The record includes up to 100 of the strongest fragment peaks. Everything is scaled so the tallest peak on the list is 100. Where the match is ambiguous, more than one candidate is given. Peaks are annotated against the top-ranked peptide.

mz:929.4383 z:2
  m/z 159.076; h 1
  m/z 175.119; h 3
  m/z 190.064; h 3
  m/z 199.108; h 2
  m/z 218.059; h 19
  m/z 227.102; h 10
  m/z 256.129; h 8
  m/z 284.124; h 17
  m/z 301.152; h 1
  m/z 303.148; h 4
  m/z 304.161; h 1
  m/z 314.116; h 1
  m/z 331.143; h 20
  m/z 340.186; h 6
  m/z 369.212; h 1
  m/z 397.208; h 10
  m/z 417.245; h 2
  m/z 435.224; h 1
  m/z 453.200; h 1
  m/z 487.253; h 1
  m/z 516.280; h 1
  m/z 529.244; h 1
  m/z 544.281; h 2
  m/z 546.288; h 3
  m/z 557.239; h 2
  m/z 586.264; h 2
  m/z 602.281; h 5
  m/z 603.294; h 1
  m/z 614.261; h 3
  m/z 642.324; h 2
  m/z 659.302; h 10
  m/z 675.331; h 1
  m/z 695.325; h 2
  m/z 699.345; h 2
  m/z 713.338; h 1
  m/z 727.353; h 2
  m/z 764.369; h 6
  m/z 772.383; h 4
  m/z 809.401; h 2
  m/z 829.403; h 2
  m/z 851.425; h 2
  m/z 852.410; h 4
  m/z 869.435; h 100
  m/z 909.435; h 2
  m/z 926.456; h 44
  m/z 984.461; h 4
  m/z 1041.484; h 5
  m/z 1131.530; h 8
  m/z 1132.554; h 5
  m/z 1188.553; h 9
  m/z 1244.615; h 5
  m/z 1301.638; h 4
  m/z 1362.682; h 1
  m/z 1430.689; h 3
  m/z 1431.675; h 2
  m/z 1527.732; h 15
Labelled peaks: 175.119 (y1 +R); 304.161 (y2 +E); 417.245 (y3 +L); 546.288 (y4 +E); 675.331 (y5 +E); 772.383 (y6 +P); 869.435 (y7 +P); 435.224 (y7 2+); 984.461 (y8 +D); 1131.530 (y9 +F); 1244.615 (y10 +I); 1430.689 (y11 +E(+57.02)); 1527.732 (y12 +P); 764.369 (y12 2+); 218.059 (b2 +C(+57.02)G); 331.143 (b3 +L); 614.261 (b5 +PE(+57.02)); 851.425 (y7-H2O); 852.410 (y7-NH3); 190.064 (a2); 303.148 (a3); 586.264 (a5); 199.108 (int. PE-CO); 227.102 (int. PE); 256.129 (int. PE(+57.02)-CO); 284.124 (int. PE(+57.02)); 397.208 (int. LPE(+57.02)); 453.200 (int. PPEE); 659.302 (int. PE(+57.02)IFD); 695.325 (int. PPEELE)
Best hit: C(+57.02)GLPE(+57.02)IFDPPEELER
Match probability: 40%
Other contenders: C(+57.02)GLPEIFD(+57.02)PPEELER, probability 35%; something else, probability 25%
Observed mass: 1856.862 Da

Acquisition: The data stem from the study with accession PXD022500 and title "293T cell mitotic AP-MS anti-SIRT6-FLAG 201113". Sampled organism(s): Homo sapiens. Recorded for this sample: strain: HEK293T; material: cells; treatment: paclitaxel (mitotic arrest); time: mitosis; medium: DMEM with 10% fetal bovine serum; extract: anti-FLAG immunoprecipitation, in-gel digest. Proteins were cut into peptides with trypsin. Fragment spectra were generated by HCD and measured on Q Exactive HF.